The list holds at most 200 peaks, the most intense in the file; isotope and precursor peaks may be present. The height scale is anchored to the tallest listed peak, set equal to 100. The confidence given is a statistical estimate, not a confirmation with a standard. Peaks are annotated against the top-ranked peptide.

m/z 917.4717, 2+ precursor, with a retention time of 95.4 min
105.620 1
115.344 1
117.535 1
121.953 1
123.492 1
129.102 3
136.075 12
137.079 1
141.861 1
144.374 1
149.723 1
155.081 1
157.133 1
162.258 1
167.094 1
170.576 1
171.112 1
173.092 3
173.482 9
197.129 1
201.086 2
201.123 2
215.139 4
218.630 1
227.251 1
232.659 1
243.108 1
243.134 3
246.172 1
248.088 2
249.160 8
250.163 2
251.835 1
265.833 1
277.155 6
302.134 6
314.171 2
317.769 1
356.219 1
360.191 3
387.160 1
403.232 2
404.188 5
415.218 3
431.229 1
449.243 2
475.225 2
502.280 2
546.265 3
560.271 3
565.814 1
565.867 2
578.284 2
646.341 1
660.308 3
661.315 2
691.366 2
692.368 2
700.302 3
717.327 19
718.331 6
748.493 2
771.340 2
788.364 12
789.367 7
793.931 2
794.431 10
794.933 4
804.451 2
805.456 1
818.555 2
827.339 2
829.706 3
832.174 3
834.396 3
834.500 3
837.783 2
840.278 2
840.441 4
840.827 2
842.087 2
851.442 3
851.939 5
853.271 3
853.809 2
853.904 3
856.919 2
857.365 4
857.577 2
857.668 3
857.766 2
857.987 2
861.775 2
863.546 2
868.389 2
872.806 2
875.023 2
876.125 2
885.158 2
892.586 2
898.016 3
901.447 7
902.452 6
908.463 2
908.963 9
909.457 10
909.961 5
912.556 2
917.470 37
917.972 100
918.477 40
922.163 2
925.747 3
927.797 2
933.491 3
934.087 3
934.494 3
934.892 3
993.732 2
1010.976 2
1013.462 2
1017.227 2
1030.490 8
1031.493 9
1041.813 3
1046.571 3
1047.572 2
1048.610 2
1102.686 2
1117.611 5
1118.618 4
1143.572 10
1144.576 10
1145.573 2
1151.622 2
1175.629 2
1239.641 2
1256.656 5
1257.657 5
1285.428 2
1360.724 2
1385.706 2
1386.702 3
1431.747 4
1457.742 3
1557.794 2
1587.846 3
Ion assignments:
| m/z | ion |
|---|---|
| 248.088 | y2 |
| 404.188 | y3 |
| 475.225 | y4 |
| 546.265 | y5 |
| 660.308 | y6 |
| 717.327 | y7 |
| 788.364 | y8 |
| 901.447 | y9 |
| 1030.490 | y10 |
| 1143.572 | y11 |
| 1256.656 | y12 |
| 1385.706 | y13 |
| 1557.794 | y15 |
| 277.155 | b2 |
| 449.243 | b4 |
| 578.284 | b5 |
| 691.366 | b6 |
| 804.451 | b7 |
| 933.491 | b8 |
| 1046.571 | b9 |
| 1117.611 | b10 |
| 793.931 | b15++ |
| 851.442 | b16++ |
| 387.160 | y3-NH3 |
| 700.302 | y7-NH3 |
| 771.340 | y8-NH3 |
| 1013.462 | y10-NH3 |
| 1239.641 | y12-NH3 |
| 360.191 | b3-H2O |
| 431.229 | b4-H2O |
| 560.271 | b5-H2O |
| 249.160 | a2 |
| 908.463 | precursor-H2O++ |
| 908.963 | precursor-NH3++ |
| 917.470 | precursor++ |
| 155.081 | int. TA-H2O |
| 173.092 | int. TA |
| 197.129 | int. LT-H2O |
| 201.086 | int. AE |
| 215.139 | int. LT |
| 243.108 | int. AGN |
| 243.134 | int. EI |
| 302.134 | int. TAE |
| 314.171 | int. AEI |
| 356.219 | int. EIL |
| 415.218 | int. LTAE |
| 136.075 | Imm-Y |
| 137.079 | Imm-Y M+1 |
| 250.163 | a2 M+1 |
| 661.315 | y6 M+1 |
| 692.368 | b6 M+1 |
| 718.331 | y7 M+1 |
| 789.367 | y8 M+1 |
| 805.456 | b7 M+1 |
| 902.452 | y9 M+1 |
| 909.457 | precursor-NH3++ M+1 |
| 909.961 | precursor-NH3++ M+2 |
| 934.494 | b8 M+1 |
| 1031.493 | y10 M+1 |
| 1047.572 | b9 M+1 |
| 1118.618 | b10 M+1 |
| 1144.576 | y11 M+1 |
| 1145.573 | y11 M+2 |
| 1257.657 | y12 M+1 |
| 1386.702 | y13 M+1 |
Plausible peptides:
  YLTAEILELAGNAARDN - 0.99
Mods: none; Elemental formula: C79H128N22O28; Precursor mass error: +1.1 ppm; Matched intensity: 49%; Cleavages seen: 14 of 16; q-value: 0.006

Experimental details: The sample was obtained from Homo sapiens. Recorded for this sample: run type: fraction series; strain: SK-N-MC expressing HLA-A*02:01; material: cells; health: Ewing sarcoma; treatment: interferon gamma; dose: 100 IU/mL; time: 24 h; extract: HLA class I peptides (bb7.2 immunoprecipitation); fraction: 1. The samples were not digested with a protease. Measured on Orbitrap Fusion (HCD).